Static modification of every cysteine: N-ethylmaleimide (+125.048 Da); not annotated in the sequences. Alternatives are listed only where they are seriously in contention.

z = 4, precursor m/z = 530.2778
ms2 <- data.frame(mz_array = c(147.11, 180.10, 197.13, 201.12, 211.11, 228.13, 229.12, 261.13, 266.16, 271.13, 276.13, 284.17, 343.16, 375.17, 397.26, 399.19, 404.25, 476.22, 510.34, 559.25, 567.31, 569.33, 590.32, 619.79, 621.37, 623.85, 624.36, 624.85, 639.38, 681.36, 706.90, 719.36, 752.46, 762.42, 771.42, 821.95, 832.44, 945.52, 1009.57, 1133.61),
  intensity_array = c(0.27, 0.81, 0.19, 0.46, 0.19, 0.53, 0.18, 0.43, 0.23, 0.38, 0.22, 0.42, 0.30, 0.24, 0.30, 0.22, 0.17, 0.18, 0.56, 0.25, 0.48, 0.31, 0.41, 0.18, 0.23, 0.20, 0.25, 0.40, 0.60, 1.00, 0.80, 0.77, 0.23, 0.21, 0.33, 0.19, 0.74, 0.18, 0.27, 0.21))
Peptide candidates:
1. LM[+15.9949]NTTEFQKEQIELLHK - 99%
Modifications: oxidation on M2; Formula: C93H152N24O30S; Calculated mass: 2117.0827 Da; Precursor error: -0.3 ppm; Share of listed intensity explained: 50%; Bond coverage: 14 of 16; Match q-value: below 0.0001
Labelled peaks: {"147.11": "y1", "197.13": "b2-CH4SO", "261.13": "b2", "266.16": "y2-H2O", "276.13": "int FQ", "284.17": "y2", "375.17": "b3", "397.26": "y3", "476.22": "b4", "510.34": "y4", "559.25": "b5-H2O", "569.33": "y9++", "619.79": "b10++", "621.37": "y5-H2O", "624.36": "y10-H2O++", "624.85": "y10-NH3++", "639.38": "y5", "706.90": "y11++", "752.46": "y6", "762.42": "y12-H2O++", "771.42": "y12++", "821.95": "y13++", "1009.57": "y8"}

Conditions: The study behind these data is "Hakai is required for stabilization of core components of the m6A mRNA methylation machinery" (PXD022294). Sampled organism(s): Drosophila melanogaster. Sample conditions: strain: S2R+; material: cells; genotype: control knockdown (lacZ dsRNA). Proteolytic enzyme: trypsin. MS/MS on Q Exactive Plus, fragmentation by HCD.